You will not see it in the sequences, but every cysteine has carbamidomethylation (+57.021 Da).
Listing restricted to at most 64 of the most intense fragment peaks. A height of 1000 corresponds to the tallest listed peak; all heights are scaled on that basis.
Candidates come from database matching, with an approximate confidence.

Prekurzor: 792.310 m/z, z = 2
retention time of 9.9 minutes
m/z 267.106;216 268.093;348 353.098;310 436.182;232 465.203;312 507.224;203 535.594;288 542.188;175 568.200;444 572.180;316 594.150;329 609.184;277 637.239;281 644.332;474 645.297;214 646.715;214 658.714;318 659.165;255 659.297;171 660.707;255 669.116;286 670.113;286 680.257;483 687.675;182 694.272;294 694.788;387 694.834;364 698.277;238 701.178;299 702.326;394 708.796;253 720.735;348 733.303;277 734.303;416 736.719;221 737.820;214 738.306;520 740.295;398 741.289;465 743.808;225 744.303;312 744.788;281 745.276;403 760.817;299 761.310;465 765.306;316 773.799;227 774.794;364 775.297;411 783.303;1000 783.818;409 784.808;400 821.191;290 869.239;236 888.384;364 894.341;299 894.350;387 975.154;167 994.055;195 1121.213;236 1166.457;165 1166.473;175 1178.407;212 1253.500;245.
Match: NESSNASEEEACEK (0.90)
Mods: only the fixed ones
Chemical formula: C59H94N18O31S
Monoisotopic mass: 1582.6053 Da
Backbone bonds with an ion: 6 of 13
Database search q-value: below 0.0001
Order not fixed by the main ion series: N1-S3, N5-S7, C12-K14
Fragment ions:
436.182,y3
507.224,y4
765.306,y6
894.350,y7
1166.457,y10
1253.500,y11
783.303,precursor-H2O 2+

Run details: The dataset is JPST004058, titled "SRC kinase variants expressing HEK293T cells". Species sampled: Homo sapiens. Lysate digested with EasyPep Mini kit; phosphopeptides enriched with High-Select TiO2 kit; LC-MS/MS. The sample: strain: HEK293T; material: cell lysate; extract: TiO2 phosphopeptide enrichment. Protein digestion was performed with trypsin.